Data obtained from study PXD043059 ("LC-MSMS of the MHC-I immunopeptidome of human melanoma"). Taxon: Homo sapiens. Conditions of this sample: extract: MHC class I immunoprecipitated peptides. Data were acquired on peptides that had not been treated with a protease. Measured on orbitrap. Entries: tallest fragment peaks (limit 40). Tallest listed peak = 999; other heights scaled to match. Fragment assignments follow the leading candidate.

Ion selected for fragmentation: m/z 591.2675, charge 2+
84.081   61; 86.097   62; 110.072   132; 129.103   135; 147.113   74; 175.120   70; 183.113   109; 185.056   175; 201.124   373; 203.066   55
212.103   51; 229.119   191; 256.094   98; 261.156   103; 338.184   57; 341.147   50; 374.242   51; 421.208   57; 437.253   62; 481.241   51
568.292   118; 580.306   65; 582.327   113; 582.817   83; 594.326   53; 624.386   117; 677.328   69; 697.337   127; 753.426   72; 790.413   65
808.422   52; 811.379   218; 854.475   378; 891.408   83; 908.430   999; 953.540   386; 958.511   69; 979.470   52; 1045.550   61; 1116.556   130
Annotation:
175.120,y1 +R
338.184,y2 +Y
437.253,y3 +V
568.292,y4 +M
697.337,y5 +E
811.379,y6 +N
908.430,y7 +P
979.470,y8 +A
203.066,b2 +DS
891.408,y7-NH3
185.056,b2-H2O
256.094,b3-H2O
212.103,PN internal
341.147,PNE internal
Possible identities:
- DSAPNEMVYR | high
PTMs: none; Formula: C49H76N14O18S; Mass error: +1.8 ppm; Intensity explained: 42%; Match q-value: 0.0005; Organism: Homo sapiens; Precursor neutral mass: 1180.520 Da
Looks chimeric with: EVVTEHLINK, charge 2, m/z 591.33; its peaks: y1 147.113, b2 229.119, y2 261.156, y3 374.242, y5 624.386, y6 753.426, b7 808.422, y7 854.475, y8 953.540